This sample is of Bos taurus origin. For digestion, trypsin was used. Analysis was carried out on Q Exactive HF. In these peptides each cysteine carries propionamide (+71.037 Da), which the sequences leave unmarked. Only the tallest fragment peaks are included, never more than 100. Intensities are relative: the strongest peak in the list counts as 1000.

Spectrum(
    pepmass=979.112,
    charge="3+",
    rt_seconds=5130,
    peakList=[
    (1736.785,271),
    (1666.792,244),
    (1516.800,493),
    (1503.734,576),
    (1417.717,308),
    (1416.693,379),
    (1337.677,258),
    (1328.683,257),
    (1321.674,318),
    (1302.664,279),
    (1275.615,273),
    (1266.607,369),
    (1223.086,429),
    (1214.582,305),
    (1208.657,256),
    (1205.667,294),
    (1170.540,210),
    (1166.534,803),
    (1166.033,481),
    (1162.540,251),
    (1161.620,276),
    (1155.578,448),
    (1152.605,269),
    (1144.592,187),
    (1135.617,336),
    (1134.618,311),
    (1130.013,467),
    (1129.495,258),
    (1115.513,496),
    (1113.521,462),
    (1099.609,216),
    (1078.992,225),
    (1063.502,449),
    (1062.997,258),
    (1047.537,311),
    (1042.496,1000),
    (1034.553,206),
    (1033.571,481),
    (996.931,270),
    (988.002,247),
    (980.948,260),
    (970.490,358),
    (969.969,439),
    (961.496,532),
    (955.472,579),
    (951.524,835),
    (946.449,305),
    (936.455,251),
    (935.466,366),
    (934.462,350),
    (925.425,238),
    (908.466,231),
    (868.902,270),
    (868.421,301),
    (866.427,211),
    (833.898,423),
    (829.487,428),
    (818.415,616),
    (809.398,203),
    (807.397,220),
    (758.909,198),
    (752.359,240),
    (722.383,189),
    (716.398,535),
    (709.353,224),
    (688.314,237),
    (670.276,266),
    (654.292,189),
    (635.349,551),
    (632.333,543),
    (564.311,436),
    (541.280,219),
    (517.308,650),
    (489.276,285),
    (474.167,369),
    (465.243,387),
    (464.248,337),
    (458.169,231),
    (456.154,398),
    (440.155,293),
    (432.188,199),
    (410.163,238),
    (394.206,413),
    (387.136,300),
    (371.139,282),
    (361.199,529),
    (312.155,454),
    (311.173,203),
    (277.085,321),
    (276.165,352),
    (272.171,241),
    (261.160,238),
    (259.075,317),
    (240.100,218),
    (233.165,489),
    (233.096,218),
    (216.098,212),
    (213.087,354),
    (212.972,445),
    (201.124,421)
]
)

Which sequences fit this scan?
EM(+15.99)QSLTFQNCYSGGFLSHWDQLTR (99%)

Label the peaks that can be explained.
y8 = 1042.496, y19 2+ isotope = 1166.534, y4 = 517.308, y6 = 818.415, y7 = 955.472, y13 = 1503.734, y5 = 632.333, y18 2+ = 1115.513, y19 2+ = 1166.033, y9 = 1155.578, y14 2+ = 833.898, y12 = 1416.693, b4-H2O = 474.167, b2-CH4SO = 213.087, y2 = 276.165, b2 = 277.085, b2-H2O = 259.075, b3-H2O = 387.136, y10 = 1302.664, y14 = 1666.792, y13 2+ = 752.359
Likely also present: ESPLSLYNEELVSMNVQGDYEPVDATGFININSLR/4 at m/z 979.22, with y4 = 489.276, y6 = 716.398, y7 = 829.487, y9 = 1033.571, y10 = 1134.618, y11 = 1205.667, b11 = 1275.615, y14 = 1516.800